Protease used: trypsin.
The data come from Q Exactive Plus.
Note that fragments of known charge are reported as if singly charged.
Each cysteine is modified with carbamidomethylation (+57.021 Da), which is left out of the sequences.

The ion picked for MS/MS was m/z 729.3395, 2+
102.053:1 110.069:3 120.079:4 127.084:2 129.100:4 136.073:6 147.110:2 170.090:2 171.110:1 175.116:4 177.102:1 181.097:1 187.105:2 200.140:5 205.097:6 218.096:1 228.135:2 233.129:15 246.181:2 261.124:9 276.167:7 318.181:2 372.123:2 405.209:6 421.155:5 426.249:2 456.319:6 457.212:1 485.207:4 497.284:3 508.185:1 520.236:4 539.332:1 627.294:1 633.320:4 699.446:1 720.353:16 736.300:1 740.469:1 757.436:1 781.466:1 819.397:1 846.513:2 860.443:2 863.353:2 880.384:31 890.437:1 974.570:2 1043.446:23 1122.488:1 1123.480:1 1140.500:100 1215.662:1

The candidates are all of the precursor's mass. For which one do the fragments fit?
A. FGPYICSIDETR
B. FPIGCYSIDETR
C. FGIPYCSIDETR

C, FGIPYCSIDETR. b and y ions matched to peaks: 9 for A, 7 for B and 12 for C.

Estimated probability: 0.99
Ion assignments: y1 (175.116), y2 (276.167), y3 (405.209), y4 (520.236), y5 (633.320), y6 (720.353), y7 (880.384), y8 (1043.446), y9 (1140.500), y10++ (627.294), b2 (205.097), b3 (318.181), y7-NH3 (863.353), y9-H2O (1122.488), y9-NH3 (1123.480), a2 (177.102), internal-PY-CO (233.129), internal-PY (261.124), internal-PYC (421.155), internal-PYCS (508.185), internal-PYCSID (736.300), immonium F (120.079), immonium Y (136.073)